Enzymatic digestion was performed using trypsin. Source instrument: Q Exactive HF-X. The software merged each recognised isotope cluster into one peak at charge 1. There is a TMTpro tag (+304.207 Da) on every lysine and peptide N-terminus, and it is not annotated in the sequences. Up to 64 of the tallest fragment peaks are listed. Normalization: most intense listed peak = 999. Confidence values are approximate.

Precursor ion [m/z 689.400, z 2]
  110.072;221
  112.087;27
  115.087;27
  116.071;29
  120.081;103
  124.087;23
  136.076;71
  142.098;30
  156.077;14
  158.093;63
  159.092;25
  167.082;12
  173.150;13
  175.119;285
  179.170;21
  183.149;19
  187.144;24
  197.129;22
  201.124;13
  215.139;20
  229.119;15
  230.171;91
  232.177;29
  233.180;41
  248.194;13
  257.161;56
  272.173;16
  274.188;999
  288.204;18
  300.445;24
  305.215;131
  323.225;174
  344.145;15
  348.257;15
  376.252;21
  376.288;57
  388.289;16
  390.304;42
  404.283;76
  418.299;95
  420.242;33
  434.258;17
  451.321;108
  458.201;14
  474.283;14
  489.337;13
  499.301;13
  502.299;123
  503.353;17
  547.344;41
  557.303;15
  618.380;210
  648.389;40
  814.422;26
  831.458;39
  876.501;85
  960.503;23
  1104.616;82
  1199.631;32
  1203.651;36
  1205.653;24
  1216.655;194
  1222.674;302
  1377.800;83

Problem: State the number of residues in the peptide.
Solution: Its length is 9 residues.

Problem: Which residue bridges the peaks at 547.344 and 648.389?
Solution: The peaks are 101.045 apart, matching threonine (T) with residue mass 101.048.

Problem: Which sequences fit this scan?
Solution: LETLDLDVR
Match probability: 99%

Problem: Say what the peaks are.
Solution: 112.087: immonium R-NH3, 158.093: y1-NH3, 175.119: y1, 187.144: int TL-CO, 197.129: int TL-H2O, 201.124: int LD-CO, 215.139: int TL, 229.119: int LD, 257.161: y2-NH3, 274.188: y2, 305.215: whole tag, 344.145: int DLD, 390.304: a1, 418.299: b1, 502.299: y4, 547.344: b2, 648.389: b3, 831.458: y7, 876.501: b5, 960.503: y8, 1104.616: b7, 1377.800: prec

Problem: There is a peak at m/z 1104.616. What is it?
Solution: That's b7 at m/z 1104.616, in other words the first 7 residues (LETLDLD), charge 1+.

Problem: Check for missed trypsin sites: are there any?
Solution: There are none.

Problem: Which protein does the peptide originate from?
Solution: Cyclin-T2 (CCNT2, O60583), residues 445 to 453.